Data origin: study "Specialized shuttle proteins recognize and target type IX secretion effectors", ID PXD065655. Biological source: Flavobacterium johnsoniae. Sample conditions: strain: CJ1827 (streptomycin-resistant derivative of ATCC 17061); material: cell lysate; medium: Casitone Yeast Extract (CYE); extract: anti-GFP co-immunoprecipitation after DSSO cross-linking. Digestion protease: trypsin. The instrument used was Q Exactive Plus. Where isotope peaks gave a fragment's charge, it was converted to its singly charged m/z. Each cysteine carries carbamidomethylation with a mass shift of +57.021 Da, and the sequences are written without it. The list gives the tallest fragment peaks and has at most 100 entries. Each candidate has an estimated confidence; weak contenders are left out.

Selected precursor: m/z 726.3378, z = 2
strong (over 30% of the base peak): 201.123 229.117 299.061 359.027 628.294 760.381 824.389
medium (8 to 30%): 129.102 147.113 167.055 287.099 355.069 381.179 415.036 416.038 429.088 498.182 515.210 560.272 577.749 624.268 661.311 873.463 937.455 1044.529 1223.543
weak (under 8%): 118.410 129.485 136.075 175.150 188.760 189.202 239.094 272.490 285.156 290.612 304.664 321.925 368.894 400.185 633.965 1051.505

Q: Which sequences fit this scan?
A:
- DLDGNLVTNESM(+15.99)K, probability 0.99

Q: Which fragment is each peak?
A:
- 129.102: y1-H2O
- 147.113: y1
- 201.123: a2
- 229.117: b2
- 285.156: int. GNL
- 287.099: int. DGN
- 381.179: y3
- 400.185: int. LDGN
- 498.182: b5-NH3
- 515.210: b5
- 624.268: y5
- 628.294: b6
- 661.311: y6-CH4SO
- 760.381: y7-CH4SO
- 824.389: y7
- 873.463: y8-CH4SO
- 937.455: y8
- 1044.529: y10-CH4SO
- 1051.505: y9
- 1223.543: y11